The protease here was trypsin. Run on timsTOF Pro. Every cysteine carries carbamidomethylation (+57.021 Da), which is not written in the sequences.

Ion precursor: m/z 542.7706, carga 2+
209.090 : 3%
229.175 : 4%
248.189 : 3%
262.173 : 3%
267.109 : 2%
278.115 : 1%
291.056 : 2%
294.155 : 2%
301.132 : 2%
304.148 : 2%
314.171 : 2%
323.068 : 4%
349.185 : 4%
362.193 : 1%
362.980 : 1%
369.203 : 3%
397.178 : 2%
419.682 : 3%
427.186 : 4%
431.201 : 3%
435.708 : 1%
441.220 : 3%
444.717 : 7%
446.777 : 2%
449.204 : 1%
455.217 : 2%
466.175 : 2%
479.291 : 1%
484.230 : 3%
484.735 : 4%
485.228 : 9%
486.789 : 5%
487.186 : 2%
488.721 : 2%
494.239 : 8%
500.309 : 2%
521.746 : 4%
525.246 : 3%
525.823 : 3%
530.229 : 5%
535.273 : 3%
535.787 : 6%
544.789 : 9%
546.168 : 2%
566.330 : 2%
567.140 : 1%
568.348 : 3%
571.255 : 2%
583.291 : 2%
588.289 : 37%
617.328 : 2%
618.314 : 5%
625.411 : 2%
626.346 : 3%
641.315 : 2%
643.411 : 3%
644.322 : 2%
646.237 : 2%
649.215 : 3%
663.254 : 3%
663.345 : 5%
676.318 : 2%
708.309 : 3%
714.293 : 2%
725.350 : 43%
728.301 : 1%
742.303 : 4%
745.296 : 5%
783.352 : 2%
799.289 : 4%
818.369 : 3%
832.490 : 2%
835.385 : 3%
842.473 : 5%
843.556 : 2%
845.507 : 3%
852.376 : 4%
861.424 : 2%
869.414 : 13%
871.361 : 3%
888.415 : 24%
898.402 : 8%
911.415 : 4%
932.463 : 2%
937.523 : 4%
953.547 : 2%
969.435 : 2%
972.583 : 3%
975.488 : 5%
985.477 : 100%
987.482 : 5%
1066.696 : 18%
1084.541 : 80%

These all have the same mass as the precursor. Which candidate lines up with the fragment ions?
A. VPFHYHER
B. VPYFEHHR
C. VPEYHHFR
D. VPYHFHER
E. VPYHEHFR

The peptide is VPYHFHER (D). The b and y ion matches total 5 for A, 4 for B, 3 for C, 7 for D and 5 for E.

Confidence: 0.95
Fragment ions: 441.220 y3; 588.289 y4; 725.350 y5; 888.415 y6; 444.717 y6++; 985.477 y7; 644.322 b5; 571.255 y4-NH3; 708.309 y5-NH3; 435.708 y6-H2O++; 484.230 y7-H2O++; 1084.541 prec